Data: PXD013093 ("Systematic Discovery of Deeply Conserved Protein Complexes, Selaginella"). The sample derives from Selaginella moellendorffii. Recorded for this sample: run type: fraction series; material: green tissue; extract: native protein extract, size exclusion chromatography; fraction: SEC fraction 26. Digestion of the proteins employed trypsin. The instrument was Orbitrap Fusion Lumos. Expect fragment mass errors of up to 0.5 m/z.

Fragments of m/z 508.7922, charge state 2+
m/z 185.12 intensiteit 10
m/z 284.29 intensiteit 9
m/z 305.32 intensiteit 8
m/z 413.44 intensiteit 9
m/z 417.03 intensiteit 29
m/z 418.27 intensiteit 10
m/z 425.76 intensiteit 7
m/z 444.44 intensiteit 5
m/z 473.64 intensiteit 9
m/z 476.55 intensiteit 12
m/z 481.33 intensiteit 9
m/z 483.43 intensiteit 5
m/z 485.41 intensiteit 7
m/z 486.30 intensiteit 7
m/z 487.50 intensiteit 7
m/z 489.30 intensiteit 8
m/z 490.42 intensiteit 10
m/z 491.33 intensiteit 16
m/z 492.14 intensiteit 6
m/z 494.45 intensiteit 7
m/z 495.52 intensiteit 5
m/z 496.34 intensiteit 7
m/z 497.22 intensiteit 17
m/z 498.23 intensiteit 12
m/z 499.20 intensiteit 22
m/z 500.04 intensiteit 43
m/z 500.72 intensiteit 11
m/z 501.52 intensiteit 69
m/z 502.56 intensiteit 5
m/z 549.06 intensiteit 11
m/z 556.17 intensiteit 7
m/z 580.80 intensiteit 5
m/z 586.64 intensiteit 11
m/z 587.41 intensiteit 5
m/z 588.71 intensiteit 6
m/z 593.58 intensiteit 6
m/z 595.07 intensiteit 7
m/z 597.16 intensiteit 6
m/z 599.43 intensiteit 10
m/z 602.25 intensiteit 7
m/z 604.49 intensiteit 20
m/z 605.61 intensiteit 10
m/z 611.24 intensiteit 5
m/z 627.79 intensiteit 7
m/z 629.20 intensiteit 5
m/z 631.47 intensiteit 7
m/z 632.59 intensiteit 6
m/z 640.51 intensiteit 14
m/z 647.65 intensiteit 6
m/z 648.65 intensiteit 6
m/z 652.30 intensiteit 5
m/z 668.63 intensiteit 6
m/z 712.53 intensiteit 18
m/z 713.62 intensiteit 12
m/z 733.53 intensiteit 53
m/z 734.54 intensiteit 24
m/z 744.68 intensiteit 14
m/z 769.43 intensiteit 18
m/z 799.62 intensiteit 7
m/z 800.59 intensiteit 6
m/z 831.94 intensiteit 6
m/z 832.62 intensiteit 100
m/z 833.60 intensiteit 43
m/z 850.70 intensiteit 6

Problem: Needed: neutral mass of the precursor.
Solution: 1015.570 Da = 2 × (m/z − 1.00728).

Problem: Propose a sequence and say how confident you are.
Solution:
- ALVEWISAK - secure

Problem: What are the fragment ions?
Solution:
* 305.32 = y3
* 604.49 = y5
* 733.53 = y6
* 832.62 = y7
* 417.03 = y7²⁺
* 473.64 = y8²⁺
* 185.12 = b2
* 284.29 = b3
* 413.44 = b4
* 599.43 = b5
* 712.53 = b6
* 799.62 = b7
* 500.04 = precursor-H2O²⁺
* 605.61 = y5 M+1
* 734.54 = y6 M+1
* 833.60 = y7 M+1

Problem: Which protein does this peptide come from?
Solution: AB hydrolase-1 domain-containing protein (SELMODRAFT_272228, D8T828), residues 360 to 368 (shared; other genes: 1).